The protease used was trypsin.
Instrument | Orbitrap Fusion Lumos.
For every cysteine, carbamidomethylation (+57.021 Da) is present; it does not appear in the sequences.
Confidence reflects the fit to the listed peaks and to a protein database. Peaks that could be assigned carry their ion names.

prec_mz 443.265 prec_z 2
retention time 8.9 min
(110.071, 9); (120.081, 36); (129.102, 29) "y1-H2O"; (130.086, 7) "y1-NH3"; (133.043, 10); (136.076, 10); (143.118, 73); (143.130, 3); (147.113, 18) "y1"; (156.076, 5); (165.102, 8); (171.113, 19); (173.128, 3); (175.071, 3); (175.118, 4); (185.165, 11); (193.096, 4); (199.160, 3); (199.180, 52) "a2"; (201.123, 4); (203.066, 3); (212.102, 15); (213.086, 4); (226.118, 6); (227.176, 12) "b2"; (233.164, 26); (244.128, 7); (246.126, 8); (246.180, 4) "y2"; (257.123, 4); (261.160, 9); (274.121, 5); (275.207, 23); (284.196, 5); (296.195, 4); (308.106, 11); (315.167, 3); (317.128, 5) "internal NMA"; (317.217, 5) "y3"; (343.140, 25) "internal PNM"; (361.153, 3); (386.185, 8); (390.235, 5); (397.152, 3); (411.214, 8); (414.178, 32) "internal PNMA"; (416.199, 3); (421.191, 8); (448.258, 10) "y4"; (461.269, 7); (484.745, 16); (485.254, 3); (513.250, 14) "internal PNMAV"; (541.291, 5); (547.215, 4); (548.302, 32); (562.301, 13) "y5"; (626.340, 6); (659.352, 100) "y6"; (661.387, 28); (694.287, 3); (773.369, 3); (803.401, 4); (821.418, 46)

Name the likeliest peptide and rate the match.
#1 LLPNMAVK, 99%

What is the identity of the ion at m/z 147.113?
The m/z 147.113 peak is y1, meaning the last residue (K), charge 1+.

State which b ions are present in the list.
b2.

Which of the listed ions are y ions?
y1, y2, y3, y4, y5 and y6.